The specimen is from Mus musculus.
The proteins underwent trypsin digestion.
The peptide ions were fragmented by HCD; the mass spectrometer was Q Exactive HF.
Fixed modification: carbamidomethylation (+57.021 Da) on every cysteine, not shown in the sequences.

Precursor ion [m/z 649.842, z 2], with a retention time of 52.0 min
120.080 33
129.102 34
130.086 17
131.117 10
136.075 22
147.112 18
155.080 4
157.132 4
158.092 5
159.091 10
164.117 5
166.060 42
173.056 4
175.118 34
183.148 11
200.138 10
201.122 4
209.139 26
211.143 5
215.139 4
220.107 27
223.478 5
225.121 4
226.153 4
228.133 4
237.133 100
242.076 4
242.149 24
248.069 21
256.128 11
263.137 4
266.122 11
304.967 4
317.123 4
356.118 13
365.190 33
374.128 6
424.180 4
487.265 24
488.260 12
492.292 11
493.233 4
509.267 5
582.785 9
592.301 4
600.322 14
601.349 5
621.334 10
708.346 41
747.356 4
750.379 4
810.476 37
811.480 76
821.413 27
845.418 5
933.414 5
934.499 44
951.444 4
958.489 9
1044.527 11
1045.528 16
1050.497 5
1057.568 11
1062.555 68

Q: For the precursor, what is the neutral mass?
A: Multiplying (m/z − 1.00728) by 2 gives a neutral mass of 1297.669 Da.

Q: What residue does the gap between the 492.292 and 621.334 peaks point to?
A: The interval measures 129.042 and matches glutamate (E), residue mass 129.043.

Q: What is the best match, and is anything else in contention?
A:
1. VHQLAEEFGLR 0.99

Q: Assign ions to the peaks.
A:
175.12,y1
492.29,y4
621.33,y5
750.38,y6
821.41,y7
934.50,y8
1062.56,y9
237.13,b2
365.19,b3
158.09,y1-NH3
1045.53,y9-NH3
209.14,a2
242.15,internal QL
266.12,internal HQ
120.08,F immonium

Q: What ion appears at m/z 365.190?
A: The signal at m/z 365.190 corresponds to b3, namely the first 3 residues (VHQ), charge 1+.